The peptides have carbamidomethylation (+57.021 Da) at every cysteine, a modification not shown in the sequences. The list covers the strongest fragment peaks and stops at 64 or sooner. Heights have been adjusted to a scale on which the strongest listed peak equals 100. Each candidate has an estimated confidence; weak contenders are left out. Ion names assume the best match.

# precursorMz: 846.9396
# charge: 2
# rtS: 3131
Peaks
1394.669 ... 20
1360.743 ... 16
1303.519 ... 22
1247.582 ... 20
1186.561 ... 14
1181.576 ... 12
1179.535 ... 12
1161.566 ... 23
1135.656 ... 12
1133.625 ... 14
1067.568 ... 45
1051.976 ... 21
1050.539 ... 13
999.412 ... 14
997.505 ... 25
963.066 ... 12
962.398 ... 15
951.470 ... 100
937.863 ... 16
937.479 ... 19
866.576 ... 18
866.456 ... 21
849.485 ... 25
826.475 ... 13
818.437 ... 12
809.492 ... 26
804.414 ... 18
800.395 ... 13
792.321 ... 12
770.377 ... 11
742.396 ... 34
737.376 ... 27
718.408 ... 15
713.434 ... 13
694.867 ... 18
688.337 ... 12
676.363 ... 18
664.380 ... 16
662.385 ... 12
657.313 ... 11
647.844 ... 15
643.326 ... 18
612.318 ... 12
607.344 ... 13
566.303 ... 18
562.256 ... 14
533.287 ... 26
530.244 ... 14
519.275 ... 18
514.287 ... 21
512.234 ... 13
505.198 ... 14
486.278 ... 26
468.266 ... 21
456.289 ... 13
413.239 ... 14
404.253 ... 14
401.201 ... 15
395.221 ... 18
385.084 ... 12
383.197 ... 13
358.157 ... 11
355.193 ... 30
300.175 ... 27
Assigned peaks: 404.253: y4; 519.275: y5; 804.414: y8; 951.470: y9; 1050.539: y10; 401.201: b4; 514.287: b5; 643.326: b6; 742.396: b7; 1161.566: y11-H2O; 694.867: y13-NH3++; 383.197: b4-H2O
Possible identities: {"ESALLEVFADVN[+0.9840]GVTK": "medium"}

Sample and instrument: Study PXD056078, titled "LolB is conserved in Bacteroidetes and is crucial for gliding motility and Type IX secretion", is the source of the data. The specimen is from Flavobacterium johnsoniae. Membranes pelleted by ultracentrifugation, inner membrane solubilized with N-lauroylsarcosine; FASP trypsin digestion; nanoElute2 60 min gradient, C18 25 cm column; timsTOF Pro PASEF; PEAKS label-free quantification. The peptides come from proteins digested with trypsin. Which instrument? timsTOF Pro.